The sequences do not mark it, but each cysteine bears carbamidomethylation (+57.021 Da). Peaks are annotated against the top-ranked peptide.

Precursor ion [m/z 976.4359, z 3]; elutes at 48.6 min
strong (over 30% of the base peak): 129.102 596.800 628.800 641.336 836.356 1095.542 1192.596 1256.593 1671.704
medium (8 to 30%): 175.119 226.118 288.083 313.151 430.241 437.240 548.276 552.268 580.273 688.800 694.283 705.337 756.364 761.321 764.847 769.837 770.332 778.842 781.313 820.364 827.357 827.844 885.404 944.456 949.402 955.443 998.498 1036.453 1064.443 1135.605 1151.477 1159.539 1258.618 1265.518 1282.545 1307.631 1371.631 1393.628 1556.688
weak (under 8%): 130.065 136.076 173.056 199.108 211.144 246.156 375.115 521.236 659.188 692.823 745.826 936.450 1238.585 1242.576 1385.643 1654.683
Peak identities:
mz,ion
596.800,y12-CH4SO^2
628.800,y12^2
1192.596,y12-CH4SO
1256.593,y12
836.356,b14^2
1671.704,b14
1095.542,y11-CH4SO
641.336,y7-CH4SO
778.842,b13^2
1265.518,b11
1064.443,b9
705.337,y7
770.332,b13-NH3^2
827.844,b14-NH3^2
1159.539,y11
580.273,y11^2
769.837,b13-H2O^2
949.402,y9
1151.477,b10
430.241,y4
820.364,y8
885.404,y9-CH4SO
1036.453,a9
552.268,int PPLED
1556.688,b13
548.276,y11-CH4SO^2
694.283,b6
781.313,b7
756.364,y8-CH4SO
688.800,b12-NH3^2
1371.631,y13
288.083,b3
998.498,y10-CH4SO
1307.631,y13-CH4SO
827.357,b14-H2O^2
175.119,y1
437.240,int PPLE
375.115,b4
1654.683,b14-NH3
136.076,Imm-Y
211.144,int PL
173.056,b2
246.156,y2
521.236,int NKYD
1238.585,y12-H2O
Proposed peptide: DGDSYRSPWSNKYDPPLEDGAM(ox)PSAR (prob. 0.99)
PTMs: oxidation on M22
Calculated monoisotopic mass: 2926.2828 Da
Precursor mass error: +1.0 ppm
Source protein: F-actin-capping protein subunit beta (CAPZB, P47756)
Location: 67-92
Neutral mass: 2926.286 Da
Order not fixed by the main ion series: D1-G2, Y5-R6, P8-W9, K12-Y13, P16-L17, G20-M22, P23-S24

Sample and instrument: The origin of the sample is Homo sapiens. The digesting enzyme was trypsin. For these spectra the fragmentation method was HCD.